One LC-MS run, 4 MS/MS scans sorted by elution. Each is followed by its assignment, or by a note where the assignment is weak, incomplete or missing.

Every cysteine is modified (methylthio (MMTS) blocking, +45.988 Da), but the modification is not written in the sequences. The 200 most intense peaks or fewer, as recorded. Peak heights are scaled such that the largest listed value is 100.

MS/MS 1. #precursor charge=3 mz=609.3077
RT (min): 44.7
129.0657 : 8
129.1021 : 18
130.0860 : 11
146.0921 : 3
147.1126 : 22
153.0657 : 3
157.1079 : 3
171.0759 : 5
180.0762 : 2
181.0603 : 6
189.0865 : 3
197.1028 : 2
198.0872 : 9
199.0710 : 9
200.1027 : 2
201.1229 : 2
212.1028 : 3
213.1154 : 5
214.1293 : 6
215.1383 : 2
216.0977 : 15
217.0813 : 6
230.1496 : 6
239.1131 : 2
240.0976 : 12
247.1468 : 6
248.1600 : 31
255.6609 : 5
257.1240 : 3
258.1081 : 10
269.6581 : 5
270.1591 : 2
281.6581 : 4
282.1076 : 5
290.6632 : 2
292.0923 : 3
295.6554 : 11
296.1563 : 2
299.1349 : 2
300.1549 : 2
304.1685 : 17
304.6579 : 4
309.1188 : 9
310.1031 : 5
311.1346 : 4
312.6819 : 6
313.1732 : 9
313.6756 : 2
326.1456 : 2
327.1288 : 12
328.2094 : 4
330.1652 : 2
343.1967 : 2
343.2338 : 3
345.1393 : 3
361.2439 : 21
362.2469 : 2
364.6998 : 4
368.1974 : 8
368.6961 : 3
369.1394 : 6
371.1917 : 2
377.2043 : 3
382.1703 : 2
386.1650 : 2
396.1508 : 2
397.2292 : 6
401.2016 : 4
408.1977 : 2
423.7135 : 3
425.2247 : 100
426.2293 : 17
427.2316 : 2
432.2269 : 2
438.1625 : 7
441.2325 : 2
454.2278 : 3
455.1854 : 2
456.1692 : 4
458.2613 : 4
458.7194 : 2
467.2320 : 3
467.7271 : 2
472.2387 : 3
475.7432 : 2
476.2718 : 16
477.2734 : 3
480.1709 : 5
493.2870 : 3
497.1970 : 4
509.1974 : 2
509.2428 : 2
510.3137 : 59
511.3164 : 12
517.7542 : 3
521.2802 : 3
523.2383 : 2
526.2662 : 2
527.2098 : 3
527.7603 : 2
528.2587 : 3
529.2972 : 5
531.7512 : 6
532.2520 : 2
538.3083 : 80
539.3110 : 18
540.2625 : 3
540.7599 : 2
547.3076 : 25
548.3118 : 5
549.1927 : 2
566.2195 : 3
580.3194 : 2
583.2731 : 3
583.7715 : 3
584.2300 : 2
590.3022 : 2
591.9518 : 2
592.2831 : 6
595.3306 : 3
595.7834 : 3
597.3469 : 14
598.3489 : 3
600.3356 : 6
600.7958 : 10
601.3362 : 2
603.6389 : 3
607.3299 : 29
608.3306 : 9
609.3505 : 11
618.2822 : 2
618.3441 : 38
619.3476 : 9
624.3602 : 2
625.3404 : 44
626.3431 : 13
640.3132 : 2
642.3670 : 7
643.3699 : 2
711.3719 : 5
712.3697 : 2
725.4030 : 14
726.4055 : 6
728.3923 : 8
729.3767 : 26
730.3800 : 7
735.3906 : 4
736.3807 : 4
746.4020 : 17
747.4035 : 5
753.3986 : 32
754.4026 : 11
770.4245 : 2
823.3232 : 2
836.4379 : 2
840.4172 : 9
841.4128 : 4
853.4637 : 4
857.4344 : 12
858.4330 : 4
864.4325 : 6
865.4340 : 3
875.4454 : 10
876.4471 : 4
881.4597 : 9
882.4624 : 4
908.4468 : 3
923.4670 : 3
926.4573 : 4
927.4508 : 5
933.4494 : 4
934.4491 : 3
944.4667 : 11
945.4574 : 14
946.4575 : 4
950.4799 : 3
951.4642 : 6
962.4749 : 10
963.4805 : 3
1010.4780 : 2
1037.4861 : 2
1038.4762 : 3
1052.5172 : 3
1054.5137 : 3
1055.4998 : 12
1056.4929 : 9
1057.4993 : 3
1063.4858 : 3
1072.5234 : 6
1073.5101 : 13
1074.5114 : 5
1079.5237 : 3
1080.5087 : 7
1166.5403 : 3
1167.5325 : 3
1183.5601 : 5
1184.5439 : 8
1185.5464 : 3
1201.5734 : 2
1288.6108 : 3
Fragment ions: 147.1126 y1+; 248.1600 y2+; 361.2439 y3+; 476.2718 y4+; 547.3076 y5+; 618.3441 y6+; 746.4020 y7+; 875.4454 y8+; 962.4749 y9+; 1073.5101 y10+; 1201.5734 y11+; 1288.6108 y12+; 214.1293 b2+; 425.2247 b4+; 213.1154 b4++; 538.3083 b5+; 269.6581 b5++; 625.3404 b6+; 313.1732 b6++; 753.3986 b7+; 377.2043 b7++; 864.4325 b8+; 951.4642 b9+; 1080.5087 b10+; 129.1021 y1-H2O+; 130.0860 y1-NH3+; 230.1496 y2-H2O+; 343.2338 y3-H2O+; 458.2613 y4-H2O+; 529.2972 y5-H2O+; 600.3356 y6-H2O+; 728.3923 y7-H2O+; 729.3767 y7-NH3+; 364.6998 y7-H2O++; 857.4344 y8-H2O+; 944.4667 y9-H2O+; 945.4574 y9-NH3+; 1055.4998 y10-H2O+; 1183.5601 y11-H2O+; 1184.5439 y11-NH3+; 592.2831 y11-H2O++; 197.1028 b2-NH3+; 408.1977 b4-NH3+; 521.2802 b5-NH3+; 607.3299 b6-H2O+; 304.1685 b6-H2O++; 304.6579 b6-NH3++; 735.3906 b7-H2O+; 368.1974 b7-H2O++; 423.7135 b8-H2O++; 933.4494 b9-H2O+; 467.2320 b9-H2O++; 1063.4858 b10-NH3+; 531.7512 b10-H2O++; 595.7834 b11-H2O++; 397.2292 a4+; 510.3137 a5+; 597.3469 a6+; 725.4030 a7+; 836.4379 a8+; 923.4670 a9+; 1052.5172 a10+; 171.0759 internal-Q(-nh3)S-CO; 181.0603 internal-Q(-nh3)S-H2O; 189.0865 internal-SE-CO; 198.0872 internal-SQ-H2O; 199.0710 internal-Q(-nh3)S; 200.1027 internal-QA; 201.1229 internal-IS; 212.1028 internal-PN; 215.1383 internal-LT; 216.0977 internal-SQ; 217.0813 internal-SE; 240.0976 internal-QQ(-nh3); 258.1081 internal-EQ; 300.1549 internal-ADL; 309.1188 internal-SQQ(-nh3)-H2O; 327.1288 internal-SQQ(-nh3); 330.1652 internal-DLT; 345.1393 internal-SEQ; 371.1917 internal-AADL; 386.1650 internal-QAAD; 401.2016 internal-ADLT; 456.1692 internal-QQ(-nh3)SE; 270.1591 b5++ isotope; 313.6756 b6++ isotope; 362.2469 y3+ isotope; 368.6961 b7-H2O++ isotope; 426.2293 b4+ isotope; 427.2316 b4+ 2nd isotope; 477.2734 y4+ isotope; 511.3164 a5+ isotope; 532.2520 b10-H2O++ isotope; 539.3110 b5+ isotope; 548.3118 y5+ isotope; 598.3489 a6+ isotope; 601.3362 y6-H2O+ isotope; 608.3306 b6-H2O+ isotope; 619.3476 y6+ isotope; 626.3431 b6+ isotope; 726.4055 a7+ isotope; 730.3800 y7-NH3+ isotope; 747.4035 y7+ isotope; 754.4026 b7+ isotope; 858.4330 y8-H2O+ isotope; 865.4340 b8+ isotope; 876.4471 y8+ isotope; 934.4491 b9-H2O+ isotope; 946.4575 y9-NH3+ isotope; 963.4805 y9+ isotope; 1074.5114 y10+ isotope; 1185.5464 y11-NH3+ isotope
Proposed peptides:
#1 RGPNISQQ(-nh3)SEQAADLTK (70%)
Neutral mass: 1824.901 Da

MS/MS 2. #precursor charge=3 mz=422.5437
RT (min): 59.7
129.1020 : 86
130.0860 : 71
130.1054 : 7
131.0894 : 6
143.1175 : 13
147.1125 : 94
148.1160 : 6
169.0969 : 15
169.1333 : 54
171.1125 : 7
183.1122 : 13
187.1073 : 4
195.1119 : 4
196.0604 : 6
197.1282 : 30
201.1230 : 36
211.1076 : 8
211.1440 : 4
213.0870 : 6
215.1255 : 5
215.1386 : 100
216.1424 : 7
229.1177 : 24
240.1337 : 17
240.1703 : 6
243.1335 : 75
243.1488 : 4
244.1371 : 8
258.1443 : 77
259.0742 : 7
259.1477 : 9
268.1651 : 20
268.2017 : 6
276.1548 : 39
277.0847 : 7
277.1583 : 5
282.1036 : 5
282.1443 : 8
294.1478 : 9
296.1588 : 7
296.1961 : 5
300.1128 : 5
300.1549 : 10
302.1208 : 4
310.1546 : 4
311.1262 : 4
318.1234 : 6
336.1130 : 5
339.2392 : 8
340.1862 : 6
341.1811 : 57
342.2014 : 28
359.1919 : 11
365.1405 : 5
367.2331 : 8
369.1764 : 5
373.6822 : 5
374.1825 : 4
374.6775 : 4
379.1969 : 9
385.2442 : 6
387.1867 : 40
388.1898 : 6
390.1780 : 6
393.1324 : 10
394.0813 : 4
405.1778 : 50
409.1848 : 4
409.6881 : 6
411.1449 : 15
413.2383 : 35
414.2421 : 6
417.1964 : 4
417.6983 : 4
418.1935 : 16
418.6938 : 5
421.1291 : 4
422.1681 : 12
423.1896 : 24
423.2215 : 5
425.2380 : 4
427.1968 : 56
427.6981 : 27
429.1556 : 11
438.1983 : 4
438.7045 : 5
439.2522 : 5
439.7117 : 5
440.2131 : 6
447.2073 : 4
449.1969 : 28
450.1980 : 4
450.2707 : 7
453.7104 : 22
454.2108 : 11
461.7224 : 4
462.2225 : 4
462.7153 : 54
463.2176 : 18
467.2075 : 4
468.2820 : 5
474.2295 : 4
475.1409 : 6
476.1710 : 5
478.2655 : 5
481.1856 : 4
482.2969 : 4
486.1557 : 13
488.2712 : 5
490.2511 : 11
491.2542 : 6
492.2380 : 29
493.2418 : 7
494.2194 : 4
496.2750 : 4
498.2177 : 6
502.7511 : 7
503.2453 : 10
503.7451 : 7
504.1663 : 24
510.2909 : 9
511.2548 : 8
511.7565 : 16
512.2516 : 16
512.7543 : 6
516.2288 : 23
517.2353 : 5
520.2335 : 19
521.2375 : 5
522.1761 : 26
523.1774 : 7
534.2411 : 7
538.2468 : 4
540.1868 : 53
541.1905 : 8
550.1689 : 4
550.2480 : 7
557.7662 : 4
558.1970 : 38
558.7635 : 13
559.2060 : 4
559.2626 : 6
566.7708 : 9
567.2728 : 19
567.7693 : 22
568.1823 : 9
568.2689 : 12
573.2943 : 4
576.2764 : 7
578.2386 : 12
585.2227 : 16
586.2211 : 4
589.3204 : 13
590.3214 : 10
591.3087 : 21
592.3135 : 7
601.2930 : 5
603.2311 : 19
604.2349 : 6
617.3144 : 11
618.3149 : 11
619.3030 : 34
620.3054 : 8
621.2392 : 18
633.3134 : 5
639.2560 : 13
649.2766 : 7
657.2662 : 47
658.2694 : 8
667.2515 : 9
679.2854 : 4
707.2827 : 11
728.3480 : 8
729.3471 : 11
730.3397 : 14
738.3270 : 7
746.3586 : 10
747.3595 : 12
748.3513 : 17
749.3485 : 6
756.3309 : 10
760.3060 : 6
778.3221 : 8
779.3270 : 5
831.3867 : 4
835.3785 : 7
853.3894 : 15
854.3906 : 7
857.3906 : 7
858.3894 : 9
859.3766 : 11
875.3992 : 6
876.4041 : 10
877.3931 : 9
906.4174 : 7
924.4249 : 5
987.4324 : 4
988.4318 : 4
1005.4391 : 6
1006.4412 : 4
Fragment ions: 147.1125 y1+; 276.1548 y2+; 429.1556 y3+; 558.1970 y4+; 657.2662 y5+; 756.3309 y6+; 853.3894 y7+; 427.1968 y7++; 924.4249 y8+; 462.7153 y8++; 512.2516 y9++; 243.1335 b2+; 342.2014 b3+; 413.2383 b4+; 510.2909 b5+; 129.1020 y1-H2O+; 130.0860 y1-NH3+; 258.1443 y2-H2O+; 411.1449 y3-H2O+; 540.1868 y4-H2O+; 639.2560 y5-H2O+; 738.3270 y6-H2O+; 835.3785 y7-H2O+; 418.1935 y7-H2O++; 906.4174 y8-H2O+; 453.7104 y8-H2O++; 503.2453 y9-H2O++; 567.7693 y10-H2O++; 215.1386 a2+; 385.2442 a4+; 482.2969 a5+; 633.3134 p++; 143.1175 internal-VA-CO; 169.0969 internal-AP; 169.1333 internal-PV-CO; 171.1125 internal-VA; 197.1282 internal-PV; 201.1230 internal-EV-CO; 211.1076 internal-EV-H2O; 229.1177 internal-EV; 268.1651 internal-VAP; 282.1443 internal-EVA-H2O; 296.1961 internal-PVV; 300.1549 internal-EVA; 367.2331 internal-VAPV; 425.2380 internal-PVVE; 481.1856 internal-VVEE(al); 578.2386 internal-PVVEE(al); 707.2827 internal-PVVEE(al)E; 130.1054 y1-H2O+ isotope; 131.0894 y1-NH3+ isotope; 148.1160 y1+ isotope; 216.1424 a2+ isotope; 244.1371 b2+ isotope; 259.1477 y2-H2O+ isotope; 277.1583 y2+ isotope; 414.2421 b4+ isotope; 418.6938 y7-H2O++ isotope; 427.6981 y7++ isotope; 454.2108 y8-H2O++ isotope; 463.2176 y8++ isotope; 503.7451 y9-H2O++ isotope; 512.7543 y9++ isotope; 541.1905 y4-H2O+ isotope; 568.2689 y10-H2O++ isotope; 658.2694 y5+ isotope; 854.3906 y7+ isotope
Proposed peptides:
#1 LEVAPVVEEEK and an aluminium ion in place of three protons (+23.958 Da), position not fixed by the fragments (90%)
Protein's organism: Marchantia polymorpha
Neutral mass: 1264.609 Da

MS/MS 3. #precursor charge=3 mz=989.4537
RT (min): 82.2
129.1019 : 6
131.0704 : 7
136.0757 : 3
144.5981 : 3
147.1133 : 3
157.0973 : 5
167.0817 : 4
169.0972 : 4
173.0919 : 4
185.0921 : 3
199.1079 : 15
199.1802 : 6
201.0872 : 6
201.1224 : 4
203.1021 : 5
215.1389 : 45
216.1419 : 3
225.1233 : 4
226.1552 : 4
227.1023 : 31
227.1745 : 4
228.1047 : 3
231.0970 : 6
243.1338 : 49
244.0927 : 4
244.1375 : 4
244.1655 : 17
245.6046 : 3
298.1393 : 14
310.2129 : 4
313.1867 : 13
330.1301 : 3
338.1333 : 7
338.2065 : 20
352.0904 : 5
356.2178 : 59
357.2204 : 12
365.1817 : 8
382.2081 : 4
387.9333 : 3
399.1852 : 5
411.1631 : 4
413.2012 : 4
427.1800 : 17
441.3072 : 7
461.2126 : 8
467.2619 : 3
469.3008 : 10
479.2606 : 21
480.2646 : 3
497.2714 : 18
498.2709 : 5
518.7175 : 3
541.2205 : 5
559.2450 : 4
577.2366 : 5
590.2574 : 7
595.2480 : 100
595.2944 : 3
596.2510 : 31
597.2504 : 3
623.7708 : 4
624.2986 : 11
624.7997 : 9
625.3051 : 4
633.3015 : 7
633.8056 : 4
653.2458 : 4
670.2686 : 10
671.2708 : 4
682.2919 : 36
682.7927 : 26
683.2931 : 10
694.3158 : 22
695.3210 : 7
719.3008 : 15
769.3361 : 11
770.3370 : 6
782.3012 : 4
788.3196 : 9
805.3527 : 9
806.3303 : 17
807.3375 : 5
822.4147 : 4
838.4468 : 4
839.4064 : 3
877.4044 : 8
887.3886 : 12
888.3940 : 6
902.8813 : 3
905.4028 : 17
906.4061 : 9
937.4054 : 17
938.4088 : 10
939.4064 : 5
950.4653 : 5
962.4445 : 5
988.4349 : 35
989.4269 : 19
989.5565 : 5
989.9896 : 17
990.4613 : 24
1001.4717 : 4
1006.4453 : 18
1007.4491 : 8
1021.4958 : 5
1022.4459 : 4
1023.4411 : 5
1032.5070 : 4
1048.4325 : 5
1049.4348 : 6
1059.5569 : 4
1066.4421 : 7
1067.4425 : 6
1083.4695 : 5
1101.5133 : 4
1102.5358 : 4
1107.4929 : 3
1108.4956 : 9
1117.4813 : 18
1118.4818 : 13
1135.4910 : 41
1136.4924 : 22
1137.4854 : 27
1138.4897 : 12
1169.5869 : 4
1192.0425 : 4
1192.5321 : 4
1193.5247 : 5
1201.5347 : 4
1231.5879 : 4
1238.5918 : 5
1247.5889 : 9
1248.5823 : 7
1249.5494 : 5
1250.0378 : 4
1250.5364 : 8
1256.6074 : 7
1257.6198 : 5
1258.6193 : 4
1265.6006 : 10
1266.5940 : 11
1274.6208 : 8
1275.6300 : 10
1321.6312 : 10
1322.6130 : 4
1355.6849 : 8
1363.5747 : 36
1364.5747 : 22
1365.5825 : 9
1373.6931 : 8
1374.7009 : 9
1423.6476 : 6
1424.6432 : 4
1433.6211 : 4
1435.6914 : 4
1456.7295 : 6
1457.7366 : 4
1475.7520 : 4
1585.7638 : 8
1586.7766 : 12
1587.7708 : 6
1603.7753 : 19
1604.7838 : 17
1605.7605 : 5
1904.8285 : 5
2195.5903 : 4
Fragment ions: 147.1133 y1+; 244.1655 y2+; 411.1631 y3+; 595.2480 y5+; 694.3158 y6+; 937.4054 y8+; 1066.4421 y9+; 1137.4854 y10+; 1363.5747 y12+; 682.2919 y12++; 243.1338 b2+; 356.2178 b3+; 469.3008 b4+; 1274.6208 b11+; 1373.6931 b12+; 1603.7753 b14+; 129.1019 y1-H2O+; 226.1552 y2-H2O+; 313.1867 y3-H3PO4+; 157.0973 y3-H3PO4++; 497.2714 y5-H3PO4+; 577.2366 y5-H2O+; 805.3527 y7-H2O+; 806.3303 y7-NH3+; 1048.4325 y9-H2O+; 1265.6006 y12-H3PO4+; 633.3015 y12-H3PO4++; 225.1233 b2-H2O+; 338.2065 b3-H2O+; 1169.5869 b10-H2O+; 1256.6074 b11-H2O+; 1355.6849 b12-H2O+; 1456.7295 b13-H2O+; 1585.7638 b14-H2O+; 215.1389 a2+; 441.3072 a4+; 167.0817 internal-PS-H2O; 173.0919 internal-EA-CO; 185.0921 internal-PS; 199.1079 internal-EP-CO; 199.1802 internal-IL-CO; 201.0872 internal-EA; 201.1224 internal-VT; 203.1021 internal-TE-CO; 227.1023 internal-EP; 227.1745 internal-IL; 231.0970 internal-TE; 244.0927 internal-EN; 298.1393 internal-PEA; 330.1301 internal-EAE; 352.0904 internal-PSS(ph); 413.2012 internal-EVPS; 427.1800 internal-EPEA; 461.2126 internal-PPHE; 541.2205 internal-PEAEN; 590.2574 internal-PPHEE; 670.2686 internal-PEAENE; 719.3008 internal-PPHEEE; 216.1419 a2+ isotope; 228.1047 internal-EP isotope; 244.1375 b2+ isotope; 357.2204 b3+ isotope; 498.2709 y5-H3PO4+ isotope; 596.2510 y5+ isotope; 597.2504 y5+ 2nd isotope; 633.8056 y12-H3PO4++ isotope; 671.2708 internal-PEAENE isotope; 682.7927 y12++ isotope; 683.2931 y12++ 2nd isotope; 695.3210 y6+ isotope; 807.3375 y7-NH3+ isotope; 938.4088 y8+ isotope; 939.4064 y8+ 2nd isotope; 1049.4348 y9-H2O+ isotope; 1067.4425 y9+ isotope; 1138.4897 y10+ isotope; 1257.6198 b11-H2O+ isotope; 1258.6193 b11-H2O+ 2nd isotope; 1266.5940 y12-H3PO4+ isotope; 1275.6300 b11+ isotope; 1364.5747 y12+ isotope; 1365.5825 y12+ 2nd isotope; 1374.7009 b12+ isotope; 1457.7366 b13-H2O+ isotope; 1586.7766 b14-H2O+ isotope; 1587.7708 b14-H2O+ 2nd isotope; 1604.7838 b14+ isotope
Proposed peptides:
#1 EILLPPHEEESVTEPEAENEVPSS(ph)PK (99%)
Matched intensity: 64%
Bond coverage: 14 of 25
Protein's organism: Marchantia polymorpha
Neutral mass: 2965.339 Da

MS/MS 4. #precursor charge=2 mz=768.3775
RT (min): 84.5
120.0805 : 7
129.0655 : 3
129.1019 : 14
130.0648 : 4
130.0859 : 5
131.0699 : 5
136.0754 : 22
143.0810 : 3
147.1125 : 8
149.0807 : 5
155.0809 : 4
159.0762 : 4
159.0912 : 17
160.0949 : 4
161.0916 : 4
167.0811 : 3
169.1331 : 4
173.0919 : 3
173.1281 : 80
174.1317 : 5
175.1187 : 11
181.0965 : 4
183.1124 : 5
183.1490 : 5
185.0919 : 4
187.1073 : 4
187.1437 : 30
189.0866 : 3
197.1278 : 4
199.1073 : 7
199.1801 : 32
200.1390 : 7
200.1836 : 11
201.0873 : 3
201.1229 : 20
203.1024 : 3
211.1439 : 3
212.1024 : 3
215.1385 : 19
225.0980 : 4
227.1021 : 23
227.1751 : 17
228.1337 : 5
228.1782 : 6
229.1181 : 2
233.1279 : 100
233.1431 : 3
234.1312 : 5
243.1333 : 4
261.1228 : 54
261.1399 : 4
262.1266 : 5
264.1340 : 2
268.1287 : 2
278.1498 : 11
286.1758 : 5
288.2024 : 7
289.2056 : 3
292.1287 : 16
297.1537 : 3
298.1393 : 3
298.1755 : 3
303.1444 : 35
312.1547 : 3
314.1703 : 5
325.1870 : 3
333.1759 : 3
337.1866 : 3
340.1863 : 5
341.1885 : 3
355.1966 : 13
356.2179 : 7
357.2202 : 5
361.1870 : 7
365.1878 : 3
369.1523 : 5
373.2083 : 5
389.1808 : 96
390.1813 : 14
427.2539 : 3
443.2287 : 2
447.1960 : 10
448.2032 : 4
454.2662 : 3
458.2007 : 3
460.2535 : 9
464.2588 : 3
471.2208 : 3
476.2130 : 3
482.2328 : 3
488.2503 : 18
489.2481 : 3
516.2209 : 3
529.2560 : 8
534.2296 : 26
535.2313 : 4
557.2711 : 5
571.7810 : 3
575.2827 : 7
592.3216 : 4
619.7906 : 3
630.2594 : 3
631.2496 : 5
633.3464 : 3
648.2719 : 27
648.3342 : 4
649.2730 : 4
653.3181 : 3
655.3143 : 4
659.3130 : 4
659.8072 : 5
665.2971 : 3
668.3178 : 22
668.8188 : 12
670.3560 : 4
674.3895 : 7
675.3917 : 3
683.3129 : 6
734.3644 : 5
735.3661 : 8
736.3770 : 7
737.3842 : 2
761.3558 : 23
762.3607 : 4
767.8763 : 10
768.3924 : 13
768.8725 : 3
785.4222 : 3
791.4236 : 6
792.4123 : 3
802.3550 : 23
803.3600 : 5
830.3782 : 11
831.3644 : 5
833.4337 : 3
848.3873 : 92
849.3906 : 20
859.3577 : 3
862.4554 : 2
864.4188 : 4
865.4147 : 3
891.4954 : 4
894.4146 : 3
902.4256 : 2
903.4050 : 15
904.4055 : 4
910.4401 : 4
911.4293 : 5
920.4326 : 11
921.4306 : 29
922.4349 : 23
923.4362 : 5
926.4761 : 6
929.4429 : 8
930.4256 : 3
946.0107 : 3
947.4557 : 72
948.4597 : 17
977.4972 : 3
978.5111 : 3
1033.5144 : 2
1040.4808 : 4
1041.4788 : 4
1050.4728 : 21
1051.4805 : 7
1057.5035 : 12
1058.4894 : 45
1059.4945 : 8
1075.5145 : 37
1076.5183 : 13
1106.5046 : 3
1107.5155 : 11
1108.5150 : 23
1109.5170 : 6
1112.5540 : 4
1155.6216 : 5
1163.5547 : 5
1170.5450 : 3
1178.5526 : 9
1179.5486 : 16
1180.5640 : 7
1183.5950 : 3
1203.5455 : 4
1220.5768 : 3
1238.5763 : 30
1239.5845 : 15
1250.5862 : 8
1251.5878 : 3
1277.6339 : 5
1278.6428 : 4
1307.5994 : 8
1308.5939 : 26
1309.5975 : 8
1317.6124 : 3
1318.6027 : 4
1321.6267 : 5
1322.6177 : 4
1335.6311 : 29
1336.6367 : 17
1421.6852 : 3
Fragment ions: 147.1125 y1+; 333.1759 y3+; 802.3550 y7+; 903.4050 y8+; 1050.4728 y9+; 1163.5547 y10+; 1250.5862 y11+; 1321.6267 y12+; 215.1385 b2+; 286.1758 b3+; 373.2083 b4+; 129.1019 y1-H2O+; 130.0859 y1-NH3+; 197.1278 b2-H2O+; 355.1966 b4-H2O+; 187.1437 a2+; 120.0805 imm F; 803.3600 y7+ isotope; 904.4055 y8+ isotope; 1051.4805 y9+ isotope; 1251.5878 y11+ isotope
Proposed peptides:
#1 TLASIFTPEQN(deam)GEK (75%)
Neutral mass: 1534.740 Da

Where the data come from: In terms of species, the sample is from Marchantia polymorpha. Protein cleavage by trypsin. Measured on Orbitrap Exploris 480 (HCD).